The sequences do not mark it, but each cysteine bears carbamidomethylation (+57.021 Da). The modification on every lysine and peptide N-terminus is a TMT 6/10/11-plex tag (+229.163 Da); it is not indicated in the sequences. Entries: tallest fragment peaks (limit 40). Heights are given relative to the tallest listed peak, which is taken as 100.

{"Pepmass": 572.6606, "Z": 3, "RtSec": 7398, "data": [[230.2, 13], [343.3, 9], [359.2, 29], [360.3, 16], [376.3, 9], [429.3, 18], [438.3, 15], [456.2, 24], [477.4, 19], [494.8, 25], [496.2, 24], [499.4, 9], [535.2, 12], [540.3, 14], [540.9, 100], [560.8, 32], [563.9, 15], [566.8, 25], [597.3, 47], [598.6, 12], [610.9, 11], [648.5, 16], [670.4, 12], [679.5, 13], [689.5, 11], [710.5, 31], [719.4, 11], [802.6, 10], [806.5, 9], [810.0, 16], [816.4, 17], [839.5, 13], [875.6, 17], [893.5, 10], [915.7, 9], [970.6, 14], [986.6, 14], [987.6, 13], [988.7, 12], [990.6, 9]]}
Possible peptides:
1. AFSIASSLLTHPSR [0.99]
Intensity explained: 49%
Order not fixed by the main ion series: A1-I4, P12-R14
Ions assigned: 359.2 = y3; 438.3 = b7-H2O^2+; 456.2 = y8^2+; 494.8 = b8-H2O^2+; 496.2 = y4; 499.4 = y9^2+; 560.8 = b9^2+; 566.8 = precursor-H2O^3+; 597.3 = y5; 610.9 = b10^2+; 648.5 = b4; 670.4 = b11-H2O^2+; 679.5 = b11^2+; 710.5 = y6; 719.4 = b5; 806.5 = b6; 875.6 = b7-H2O; 893.5 = b7

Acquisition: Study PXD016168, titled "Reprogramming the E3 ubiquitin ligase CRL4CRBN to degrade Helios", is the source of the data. Biological source: Homo sapiens. The study develops small-molecule molecular glues that reprogram the CRL4-CRBN E3 ligase to degrade the Treg transcription factor Helios. Global proteomics in Jurkat cells treated with DMSO (triplicate) or 1 µM of compound ALV1 or ALV2 for 4 hours assesses degradation selectivity, with all conditions multiplexed in one TMT 11-plex pool analysed as 24 fractions. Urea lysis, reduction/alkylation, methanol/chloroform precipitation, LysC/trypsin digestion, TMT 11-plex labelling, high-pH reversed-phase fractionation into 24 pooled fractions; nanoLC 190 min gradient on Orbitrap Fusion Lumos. Experimental condition: run type: fraction series; strain: Jurkat; material: cells; health: T-cell acute lymphoblastic leukemia cell line; time: 4 hours; tmt channels: vehicle (DMSO) x3, ALV1 1 µM, ALV2 1 µM; fraction: 8. Enzyme: trypsin. Peptides were fragmented with CID and the spectra were recorded on Orbitrap Fusion Lumos. MS2 resolution: low (0.5 m/z tolerance).